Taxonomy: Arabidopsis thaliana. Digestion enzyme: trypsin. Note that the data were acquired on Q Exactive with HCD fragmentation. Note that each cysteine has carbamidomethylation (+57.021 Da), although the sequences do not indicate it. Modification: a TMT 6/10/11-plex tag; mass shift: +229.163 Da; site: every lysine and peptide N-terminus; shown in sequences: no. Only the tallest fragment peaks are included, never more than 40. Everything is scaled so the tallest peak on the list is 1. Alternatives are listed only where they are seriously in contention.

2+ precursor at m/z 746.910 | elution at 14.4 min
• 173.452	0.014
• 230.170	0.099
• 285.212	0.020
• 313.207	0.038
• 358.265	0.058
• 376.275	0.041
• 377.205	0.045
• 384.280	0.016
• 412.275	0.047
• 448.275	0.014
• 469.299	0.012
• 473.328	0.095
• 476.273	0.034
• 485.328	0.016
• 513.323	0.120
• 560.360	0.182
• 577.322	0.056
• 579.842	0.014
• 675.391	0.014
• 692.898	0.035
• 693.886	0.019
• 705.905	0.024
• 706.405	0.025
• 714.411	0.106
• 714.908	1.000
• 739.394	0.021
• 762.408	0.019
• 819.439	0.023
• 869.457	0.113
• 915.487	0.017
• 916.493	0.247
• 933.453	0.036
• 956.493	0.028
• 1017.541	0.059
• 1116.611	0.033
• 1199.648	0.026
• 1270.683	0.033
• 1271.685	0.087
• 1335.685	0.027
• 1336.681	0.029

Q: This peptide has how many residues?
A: Its length is 10 residues.

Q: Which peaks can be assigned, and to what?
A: {"intact tag": 230.170, "y1-H2O+": 358.265, "y1+": 376.275, "b1+": 377.205, "b2-CH4SO+": 412.275, "a2+": 448.275, "y2+": 473.328, "b2+": 476.273, "b3-CH4SO+": 513.323, "y3+": 560.360, "b3+": 577.322, "y4+": 675.391, "parent-CH4SO++": 714.908, "y6+": 819.439, "b7-CH4SO+": 869.457, "y7+": 916.493, "b7+": 933.453, "b8-CH4SO+": 956.493, "y8+": 1017.541, "y9+": 1116.611}

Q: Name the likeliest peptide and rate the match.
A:
1. M[Oxidation]VTPGSDSPK: high, 99%

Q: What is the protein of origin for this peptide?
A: Fructose-bisphosphate aldolase 5, cytosolic (FBA5, O65581), residues 228 to 237 (other genes whose proteins hold it: 6).

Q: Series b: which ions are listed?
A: b1, b2, b3 and b7.

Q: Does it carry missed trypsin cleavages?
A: No site was missed.

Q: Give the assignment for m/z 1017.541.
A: m/z 1017.541 represents y8+, namely the last 8 residues (TPGSDSPK), charge 1+.